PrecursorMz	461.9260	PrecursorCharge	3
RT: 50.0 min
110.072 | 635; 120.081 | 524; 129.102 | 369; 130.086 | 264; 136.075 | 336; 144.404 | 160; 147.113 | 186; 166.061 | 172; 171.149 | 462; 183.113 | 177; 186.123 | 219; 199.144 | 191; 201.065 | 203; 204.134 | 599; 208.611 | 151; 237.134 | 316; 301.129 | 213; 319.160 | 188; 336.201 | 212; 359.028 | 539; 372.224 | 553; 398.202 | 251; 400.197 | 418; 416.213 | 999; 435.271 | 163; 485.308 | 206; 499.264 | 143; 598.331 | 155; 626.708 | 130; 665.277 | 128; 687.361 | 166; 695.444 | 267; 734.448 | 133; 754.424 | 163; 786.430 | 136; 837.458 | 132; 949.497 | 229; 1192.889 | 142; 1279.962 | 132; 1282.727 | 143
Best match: VVVHYVGTLPDGK
Confidence: secure
Not ruled out: none in contention
Bonds covered: 9 of 12
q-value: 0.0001
Source protein: peptidylprolyl isomerase (fkbp1aa, A0A671VVH3)
Taxon: Sparus aurata
Peak identities: 110.072 = immonium H, 129.102 = y1-H2O, 130.086 = y1-NH3, 136.075 = immonium Y, 147.113 = y1, 171.149 = a2, 186.123 = y2-H2O, 199.144 = b2, 204.134 = y2, 208.611 = y4++, 237.134 = int. VH, 301.129 = int. HY, 319.160 = y3, 336.201 = int. VVH, 398.202 = y4-H2O, 400.197 = int. VHY, 416.213 = y4, 435.271 = b4, 499.264 = int. VVHY, 598.331 = b5, 687.361 = y7, 754.424 = b7, 786.430 = y8, 837.458 = b8-H2O, 949.497 = y9

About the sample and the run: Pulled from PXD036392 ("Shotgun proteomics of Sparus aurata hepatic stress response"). This sample is of Sparus aurata origin. Proteolysis: trypsin. Run on Q Exactive.